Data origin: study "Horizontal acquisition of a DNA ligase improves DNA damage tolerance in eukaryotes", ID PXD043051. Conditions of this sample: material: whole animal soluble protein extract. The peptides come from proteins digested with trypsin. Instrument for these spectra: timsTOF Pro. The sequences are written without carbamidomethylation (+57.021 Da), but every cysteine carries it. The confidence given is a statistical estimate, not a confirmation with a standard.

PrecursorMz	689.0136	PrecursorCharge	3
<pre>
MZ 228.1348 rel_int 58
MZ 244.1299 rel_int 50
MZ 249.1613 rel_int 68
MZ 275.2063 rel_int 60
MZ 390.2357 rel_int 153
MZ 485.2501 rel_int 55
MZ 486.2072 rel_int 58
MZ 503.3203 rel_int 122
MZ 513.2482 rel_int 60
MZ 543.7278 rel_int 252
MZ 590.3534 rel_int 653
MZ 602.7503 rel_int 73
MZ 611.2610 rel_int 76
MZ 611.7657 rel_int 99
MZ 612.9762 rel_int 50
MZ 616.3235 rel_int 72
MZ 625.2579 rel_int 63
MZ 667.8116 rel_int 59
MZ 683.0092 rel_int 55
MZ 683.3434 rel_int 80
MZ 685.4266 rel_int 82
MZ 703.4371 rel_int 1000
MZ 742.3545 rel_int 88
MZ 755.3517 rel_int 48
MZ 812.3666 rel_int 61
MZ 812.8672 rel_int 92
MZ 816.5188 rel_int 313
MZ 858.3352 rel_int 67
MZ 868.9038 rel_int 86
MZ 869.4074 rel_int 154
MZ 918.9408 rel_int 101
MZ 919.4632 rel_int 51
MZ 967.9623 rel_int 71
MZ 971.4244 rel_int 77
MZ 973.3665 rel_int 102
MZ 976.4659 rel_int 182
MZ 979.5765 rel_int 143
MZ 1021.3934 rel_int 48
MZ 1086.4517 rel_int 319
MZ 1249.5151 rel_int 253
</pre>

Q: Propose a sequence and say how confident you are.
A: IDFHTQNDDYILSIDKK (99%)

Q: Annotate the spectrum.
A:
internal DK: 244.13
y2: 275.21
y3: 390.24
a4: 485.25
y4: 503.32
b4: 513.25
b9++: 543.73
y5: 590.35
y15+++: 612.98
b10++: 625.26
parent-H2O+++: 683.01
parent-NH3+++: 683.34
y6-H2O: 685.43
y6: 703.44
b6: 742.35
y7: 816.52
y16-NH3++: 967.96
b8: 971.42
y16++: 976.47
y8: 979.58
b9: 1086.45
b10: 1249.52